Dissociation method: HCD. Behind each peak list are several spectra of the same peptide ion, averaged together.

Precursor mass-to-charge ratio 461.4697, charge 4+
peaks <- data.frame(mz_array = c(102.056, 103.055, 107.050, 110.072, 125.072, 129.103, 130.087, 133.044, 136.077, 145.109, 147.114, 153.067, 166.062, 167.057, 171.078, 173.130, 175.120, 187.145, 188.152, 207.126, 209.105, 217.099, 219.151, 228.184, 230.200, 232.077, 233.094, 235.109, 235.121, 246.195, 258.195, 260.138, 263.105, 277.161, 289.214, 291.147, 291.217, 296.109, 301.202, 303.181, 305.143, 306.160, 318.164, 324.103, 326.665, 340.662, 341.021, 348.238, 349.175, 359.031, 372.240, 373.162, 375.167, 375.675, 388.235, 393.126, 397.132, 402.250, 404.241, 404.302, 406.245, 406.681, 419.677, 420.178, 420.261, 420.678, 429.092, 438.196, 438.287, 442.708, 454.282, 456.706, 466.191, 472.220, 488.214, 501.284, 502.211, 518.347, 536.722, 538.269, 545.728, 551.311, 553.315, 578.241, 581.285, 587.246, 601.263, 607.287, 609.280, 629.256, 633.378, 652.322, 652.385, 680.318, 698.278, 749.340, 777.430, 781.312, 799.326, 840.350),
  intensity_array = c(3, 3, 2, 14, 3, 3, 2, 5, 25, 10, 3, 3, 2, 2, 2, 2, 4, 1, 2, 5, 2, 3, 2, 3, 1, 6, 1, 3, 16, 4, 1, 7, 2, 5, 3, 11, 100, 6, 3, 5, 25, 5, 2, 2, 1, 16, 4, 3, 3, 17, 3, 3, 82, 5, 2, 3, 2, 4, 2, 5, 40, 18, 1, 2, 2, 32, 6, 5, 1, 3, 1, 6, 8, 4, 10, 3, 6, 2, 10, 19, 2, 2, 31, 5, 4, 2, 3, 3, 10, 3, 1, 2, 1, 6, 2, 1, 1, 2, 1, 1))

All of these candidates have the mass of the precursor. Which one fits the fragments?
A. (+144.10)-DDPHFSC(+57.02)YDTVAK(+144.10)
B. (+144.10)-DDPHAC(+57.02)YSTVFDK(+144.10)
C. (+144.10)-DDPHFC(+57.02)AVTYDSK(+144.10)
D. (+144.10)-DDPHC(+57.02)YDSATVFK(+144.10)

B fits best. Matched b and y ions per candidate: 7 for A, 16 for B, 6 for C and 7 for D.

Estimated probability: 99%
Peak identities:
110.072	imm. H
133.044	imm. C(cam)
136.077	imm. Y
145.109	cleaved tag
207.126	int PH-CO
209.105	int HA
232.077	int AC(+57.02)
235.109	int FD-CO
235.121	int PH
260.138	b(1)
263.105	int FD
277.161	y(3) 2+
291.217	y(1)
296.109	int C(+57.02)Y-CO
305.143	b(4) 2+
306.160	int PHA
324.103	int C(+57.02)Y
340.662	b(5) 2+
375.167	b(2)
388.235	y(2)-H2O
406.245	y(2)
420.678	b(6) 2+
466.191	int PHAC(+57.02)
472.220	b(3)
502.211	b(7) 2+
536.722	b(8)-H2O 2+
545.728	b(8) 2+
553.315	y(3)
581.285	a(4)
587.246	b(9)-H2O 2+
609.280	b(4)
629.256	int PHAC(+57.02)Y
652.322	a(5)
652.385	y(4)
680.318	b(5)
840.350	b(6)